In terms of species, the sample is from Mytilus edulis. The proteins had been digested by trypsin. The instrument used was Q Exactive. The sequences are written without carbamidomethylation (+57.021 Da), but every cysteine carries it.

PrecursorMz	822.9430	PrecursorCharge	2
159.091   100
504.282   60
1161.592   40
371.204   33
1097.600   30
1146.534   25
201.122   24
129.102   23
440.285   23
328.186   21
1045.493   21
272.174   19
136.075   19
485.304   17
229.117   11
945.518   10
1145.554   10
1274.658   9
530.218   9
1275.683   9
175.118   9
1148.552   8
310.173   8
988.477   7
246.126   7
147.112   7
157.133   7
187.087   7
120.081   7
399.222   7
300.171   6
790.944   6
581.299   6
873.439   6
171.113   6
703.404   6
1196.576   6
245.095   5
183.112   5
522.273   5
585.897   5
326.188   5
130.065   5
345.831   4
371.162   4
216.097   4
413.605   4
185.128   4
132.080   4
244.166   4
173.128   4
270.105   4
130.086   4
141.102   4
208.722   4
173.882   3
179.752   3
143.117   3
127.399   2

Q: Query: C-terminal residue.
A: Lysine, symbol K.

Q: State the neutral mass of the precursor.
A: Subtract 1.00728 from the m/z and multiply the result by 2: 1643.871 Da.

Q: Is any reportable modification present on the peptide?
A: Yes, the peptide has oxidation on M12.

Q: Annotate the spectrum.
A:
147.112  y1 +K
504.282  y4 +PM[+15.9949]L
703.404  y6 +AK
945.518  y8 +NQ
1161.592  y10 +SE
581.299  y10++
1274.658  y11 +L
185.128  b2 +AL
371.204  b3 +W
129.102  y1-H2O
130.086  y1-NH3
440.285  y4-CH4SO
157.133  a2
790.944  precursor-CH4SO++
159.091  W immonium

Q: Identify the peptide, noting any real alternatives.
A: ALWLSENQAKPM[+15.9949]LK
Assignment confidence: 0.99

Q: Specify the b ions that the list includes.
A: b2 and b3.